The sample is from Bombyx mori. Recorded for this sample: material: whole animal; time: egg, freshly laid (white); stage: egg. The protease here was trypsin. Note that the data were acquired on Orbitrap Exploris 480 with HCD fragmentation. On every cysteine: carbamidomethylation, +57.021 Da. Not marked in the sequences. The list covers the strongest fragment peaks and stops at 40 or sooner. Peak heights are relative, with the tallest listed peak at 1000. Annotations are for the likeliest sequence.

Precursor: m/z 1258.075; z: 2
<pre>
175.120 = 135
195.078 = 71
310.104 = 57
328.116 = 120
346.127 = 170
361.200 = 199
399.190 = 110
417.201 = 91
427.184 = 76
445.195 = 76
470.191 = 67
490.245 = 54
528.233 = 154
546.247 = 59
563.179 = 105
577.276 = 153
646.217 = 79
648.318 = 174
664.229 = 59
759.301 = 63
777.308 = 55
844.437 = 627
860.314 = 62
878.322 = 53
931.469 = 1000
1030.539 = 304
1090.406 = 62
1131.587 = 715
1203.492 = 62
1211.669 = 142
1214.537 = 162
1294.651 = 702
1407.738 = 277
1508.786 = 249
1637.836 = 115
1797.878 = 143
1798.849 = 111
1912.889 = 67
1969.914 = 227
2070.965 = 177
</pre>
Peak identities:
y8	931.47
y10	1131.59
y11	1294.65
y7	844.44
y9	1030.54
y12	1407.74
y13	1508.79
y17	1969.91
y2	361.20
y18	2070.97
y5	648.32
b3	346.13
b5-18	528.23
y4	577.28
y1	175.12
b3-18	328.12
y14	1637.84
a4	417.20
b4-18	427.18
b4	445.20
y16	1912.89
b10-18	1090.41
b11-18	1203.49
b8-18	860.31
b5	546.25
y3	490.25
b8	878.32
Leading candidate: ETDVTGDCETLYTVSPVASEWR
Confidence: very high, 99%
Mods: only the fixed ones
Elemental formula: C107H163N27O41S
Intensity explained: 83%
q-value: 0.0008
Cleavage: one end was not made by the enzyme